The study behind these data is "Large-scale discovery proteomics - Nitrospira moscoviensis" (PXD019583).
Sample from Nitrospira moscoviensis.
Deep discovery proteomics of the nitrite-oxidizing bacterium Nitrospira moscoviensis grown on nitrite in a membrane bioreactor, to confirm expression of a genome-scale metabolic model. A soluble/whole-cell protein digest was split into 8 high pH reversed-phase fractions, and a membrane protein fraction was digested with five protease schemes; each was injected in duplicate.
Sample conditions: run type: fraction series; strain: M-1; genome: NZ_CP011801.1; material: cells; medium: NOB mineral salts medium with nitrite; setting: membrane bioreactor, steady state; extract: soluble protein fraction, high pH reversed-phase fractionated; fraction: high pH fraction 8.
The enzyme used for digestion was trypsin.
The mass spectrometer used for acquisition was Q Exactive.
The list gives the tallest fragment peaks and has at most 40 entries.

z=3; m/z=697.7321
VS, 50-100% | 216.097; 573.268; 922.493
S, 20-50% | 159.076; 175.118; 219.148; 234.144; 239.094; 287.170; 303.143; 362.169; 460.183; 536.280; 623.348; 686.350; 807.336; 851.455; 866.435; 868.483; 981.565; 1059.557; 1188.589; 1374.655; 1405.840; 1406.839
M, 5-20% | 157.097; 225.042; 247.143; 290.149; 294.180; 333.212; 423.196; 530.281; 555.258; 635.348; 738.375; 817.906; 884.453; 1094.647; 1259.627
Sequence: IPSGSMIPTLLIGDHILVSK (90%)
Modified residues: none | Theoretical neutral mass: 2090.1809 Da | Error: -3.1 ppm | Bonds covered: 8 of 19 | Species: Nitrospira moscoviensis | Order not shown by the fragments: I1-M6, P8-T9, G13-L17, S19-K20
Fragment matches: y2 at 234.144; y3 at 333.212; int IGDH at 423.196; int PSGSM at 460.183; b6-H2O at 555.258; b6 at 573.268; b7 at 686.350; y8-NH3 at 851.455; b9-H2O at 866.435; y8 at 868.483; b9 at 884.453; y9 at 981.565; y10 at 1094.647; y13 at 1405.840; y13 iso1 at 1406.839
Likely co-fragmented peptide: TGGVAAFIDAEHALDLTYAR (3+, m/z 697.69): b2 at 159.076; y1 at 175.118; b3 at 216.097; y5 at 623.348; y6 at 738.375; y8 at 922.493; y9 at 1059.557; y10 at 1188.589; y11 at 1259.627; y12 at 1374.655